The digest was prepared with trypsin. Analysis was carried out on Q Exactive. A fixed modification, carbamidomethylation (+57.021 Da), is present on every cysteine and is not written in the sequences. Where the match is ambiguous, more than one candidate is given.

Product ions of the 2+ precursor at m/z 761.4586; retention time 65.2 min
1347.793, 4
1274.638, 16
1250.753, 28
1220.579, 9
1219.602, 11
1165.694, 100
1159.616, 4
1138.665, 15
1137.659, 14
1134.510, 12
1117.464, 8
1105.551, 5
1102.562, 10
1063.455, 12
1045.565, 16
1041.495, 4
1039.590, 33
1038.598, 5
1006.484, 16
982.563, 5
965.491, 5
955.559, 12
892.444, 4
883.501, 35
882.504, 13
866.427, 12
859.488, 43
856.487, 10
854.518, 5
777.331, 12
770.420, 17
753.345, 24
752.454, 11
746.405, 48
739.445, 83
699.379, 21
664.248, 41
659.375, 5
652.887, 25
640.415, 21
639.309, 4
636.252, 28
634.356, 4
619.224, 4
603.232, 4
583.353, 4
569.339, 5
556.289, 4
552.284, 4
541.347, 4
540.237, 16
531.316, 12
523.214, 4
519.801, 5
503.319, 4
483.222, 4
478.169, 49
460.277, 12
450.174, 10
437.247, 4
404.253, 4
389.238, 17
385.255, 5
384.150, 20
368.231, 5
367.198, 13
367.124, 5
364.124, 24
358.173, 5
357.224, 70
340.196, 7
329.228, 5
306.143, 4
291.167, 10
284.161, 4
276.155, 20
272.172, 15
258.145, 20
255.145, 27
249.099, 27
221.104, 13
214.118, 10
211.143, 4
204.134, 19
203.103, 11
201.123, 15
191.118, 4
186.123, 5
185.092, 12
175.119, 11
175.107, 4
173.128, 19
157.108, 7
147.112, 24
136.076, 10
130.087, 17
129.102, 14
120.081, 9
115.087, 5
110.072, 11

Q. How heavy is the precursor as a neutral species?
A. Taking the proton mass 1.00728 off the m/z and then multiplying by 2 gives 1520.903 Da.

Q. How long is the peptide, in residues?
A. Number of residues: 14.

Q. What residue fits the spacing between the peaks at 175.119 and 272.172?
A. The match is proline (P): gap 97.053, residue mass 97.053.

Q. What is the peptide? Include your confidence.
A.
1. TVRPIVSEVGVLPR	99%

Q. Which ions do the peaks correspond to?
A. 175.119 = y1, 272.172 = y2, 385.255 = y3, 541.347 = y5, 640.415 = y6, 856.487 = y8, 955.559 = y9, 1165.694 = y11, 583.353 = y11++, 201.123 = b2, 357.224 = b3, 882.504 = b8, 1038.598 = b10, 519.801 = b10++, 1137.659 = b11, 569.339 = b11++, 1250.753 = b12, 1347.793 = b13, 157.108 = y1-H2O, 255.145 = y2-NH3, 368.231 = y3-NH3, 652.887 = y12-NH3++, 340.196 = b3-NH3, 437.247 = b4-NH3, 173.128 = a2, 329.228 = a3, 752.454 = parent-H2O++, 1138.665 = b11 13C
Another precursor seems to contribute: TTVNVNEEMVLSGK [z=2] - 147.112 = y1, 203.103 = b2, 204.134 = y2, 291.167 = y3, 404.253 = y4, 503.319 = y5, 634.356 = y6, 892.444 = y8, 1006.484 = y9, 1105.551 = y10, 1219.602 = y11